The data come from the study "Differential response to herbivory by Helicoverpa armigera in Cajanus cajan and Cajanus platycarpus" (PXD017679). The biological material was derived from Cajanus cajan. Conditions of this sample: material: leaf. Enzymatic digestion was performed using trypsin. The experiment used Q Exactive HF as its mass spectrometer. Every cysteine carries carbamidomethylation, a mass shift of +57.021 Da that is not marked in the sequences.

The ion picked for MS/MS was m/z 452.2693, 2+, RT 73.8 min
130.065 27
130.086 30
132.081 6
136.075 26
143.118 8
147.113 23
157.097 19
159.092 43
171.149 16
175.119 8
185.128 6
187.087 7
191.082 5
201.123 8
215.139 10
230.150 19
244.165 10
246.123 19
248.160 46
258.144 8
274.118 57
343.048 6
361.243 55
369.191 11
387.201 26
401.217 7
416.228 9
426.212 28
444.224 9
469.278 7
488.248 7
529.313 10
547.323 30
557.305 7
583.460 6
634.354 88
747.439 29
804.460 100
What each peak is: y1 147.113, y2 248.160, y3 361.243, y4 547.323, y5 634.354, y6 747.439, y7 804.460, b2 157.097, y1-17 130.086, y2-18 230.150, y4-18 529.313, internal IS 201.123, internal LT 215.139, internal SW-28 246.123, internal GIS 258.144, internal SW 274.118, internal ISW-18 369.191, internal ISW 387.201, internal WLT 401.217, internal GISW 444.224, internal SWLT 488.248, W immonium 159.092
Rank 1: VGISWLTK [99%]
Chemical formula: C43H70N10O11
Monoisotopic mass: 902.5226 Da
Share of listed intensity explained: 78%
Cleavages seen: 7 of 7
Protein: demethylphylloquinone reductase (KK1_040351, A0A151R7B7)
Taxon: Cajanus cajan
Observed mass: 902.524 Da
Order not fixed by the main ion series: none